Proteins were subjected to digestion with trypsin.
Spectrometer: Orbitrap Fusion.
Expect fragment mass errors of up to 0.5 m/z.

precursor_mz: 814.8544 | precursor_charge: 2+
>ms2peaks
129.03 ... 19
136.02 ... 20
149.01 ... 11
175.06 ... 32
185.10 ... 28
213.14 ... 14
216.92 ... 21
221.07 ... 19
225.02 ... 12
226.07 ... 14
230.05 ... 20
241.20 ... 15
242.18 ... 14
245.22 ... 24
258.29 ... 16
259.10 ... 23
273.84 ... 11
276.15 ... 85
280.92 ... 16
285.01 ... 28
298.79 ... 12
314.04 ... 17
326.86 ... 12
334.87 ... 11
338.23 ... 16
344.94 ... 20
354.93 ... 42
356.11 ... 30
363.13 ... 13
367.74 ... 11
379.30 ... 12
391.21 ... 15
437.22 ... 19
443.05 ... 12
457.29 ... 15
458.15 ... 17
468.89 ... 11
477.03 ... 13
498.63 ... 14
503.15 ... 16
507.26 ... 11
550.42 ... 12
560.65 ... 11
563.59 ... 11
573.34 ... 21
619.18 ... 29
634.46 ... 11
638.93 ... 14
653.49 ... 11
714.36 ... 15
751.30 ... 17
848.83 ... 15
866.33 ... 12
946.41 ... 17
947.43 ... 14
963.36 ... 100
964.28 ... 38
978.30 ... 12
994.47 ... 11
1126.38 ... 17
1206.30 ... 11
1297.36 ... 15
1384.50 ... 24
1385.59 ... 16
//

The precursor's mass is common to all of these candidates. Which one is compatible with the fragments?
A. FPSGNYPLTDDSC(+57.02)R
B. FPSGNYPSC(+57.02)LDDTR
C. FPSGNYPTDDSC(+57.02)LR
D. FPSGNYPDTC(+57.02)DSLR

Candidate B: FPSGNYPSC(+57.02)LDDTR. The counts of b and y ions that match are 10 for A, 12 for B, 9 for C and 10 for D.

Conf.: high, 99%
Fragment annotation: {"175.06": "y1", "276.15": "y2", "391.21": "y3", "619.18": "y5", "866.33": "y7", "963.36": "y8", "1126.38": "y9", "1297.36": "y11", "1384.50": "y12", "245.22": "b2", "503.15": "b5", "259.10": "y2-NH3", "314.04": "b3-H2O", "136.02": "Imm-Y", "964.28": "y8 13C", "1385.59": "y12 13C"}